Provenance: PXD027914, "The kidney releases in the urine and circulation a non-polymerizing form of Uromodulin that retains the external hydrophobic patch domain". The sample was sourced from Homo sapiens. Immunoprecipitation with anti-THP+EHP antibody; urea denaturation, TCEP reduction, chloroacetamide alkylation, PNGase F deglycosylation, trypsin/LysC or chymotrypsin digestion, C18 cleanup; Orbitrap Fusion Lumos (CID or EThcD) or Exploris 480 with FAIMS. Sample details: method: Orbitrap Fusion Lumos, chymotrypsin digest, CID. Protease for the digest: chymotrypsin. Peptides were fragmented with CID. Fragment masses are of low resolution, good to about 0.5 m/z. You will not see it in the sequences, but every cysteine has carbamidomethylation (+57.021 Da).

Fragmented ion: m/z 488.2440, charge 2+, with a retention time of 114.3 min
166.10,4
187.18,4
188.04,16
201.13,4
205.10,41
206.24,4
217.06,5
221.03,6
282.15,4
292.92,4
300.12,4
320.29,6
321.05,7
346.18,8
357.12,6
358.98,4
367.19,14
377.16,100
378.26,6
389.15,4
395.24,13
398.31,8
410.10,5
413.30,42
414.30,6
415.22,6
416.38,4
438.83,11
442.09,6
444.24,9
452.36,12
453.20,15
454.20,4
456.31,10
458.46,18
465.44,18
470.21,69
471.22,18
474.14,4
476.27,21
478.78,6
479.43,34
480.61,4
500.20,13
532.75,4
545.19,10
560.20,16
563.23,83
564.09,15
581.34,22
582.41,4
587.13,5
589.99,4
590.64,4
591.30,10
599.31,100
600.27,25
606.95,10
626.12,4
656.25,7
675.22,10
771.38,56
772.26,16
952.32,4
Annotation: 205.10 (y1+ +W), 377.16 (y3+ +GD), 476.27 (y4+ +V), 563.23 (y5+ +S), 300.12 (b3+ +ELG), 413.30 (b4+ +I), 500.20 (b5+ +S), 599.31 (b6+ +V), 656.25 (b7+ +G), 771.38 (b8+ +D), 187.18 (y1-H2O+), 188.04 (y1-NH3+), 545.19 (y5-H2O+), 282.15 (b3-H2O+), 395.24 (b4-H2O+), 581.34 (b6-H2O+), 479.43 (precursor-H2O++), 378.26 (y3+ M+1), 414.30 (b4+ M+1), 564.09 (y5+ M+1), 582.41 (b6-H2O+ M+1), 600.27 (b6+ M+1), 772.26 (b8+ M+1)
Ranking: {"ELGISVGDW": 0.99}
PTMs: none
Chemical formula: C44H66N10O15
Calculated monoisotopic mass: 974.4709 Da
Mass error: +2.6 ppm
Intensity explained: 63%
Cleavages seen: 6 of 8
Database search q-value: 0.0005
Protein: IgGFc-binding protein (FCGBP, Q9Y6R7)
Precursor neutral mass: 974.473 Da
Order not shown by the fragments: E1-G3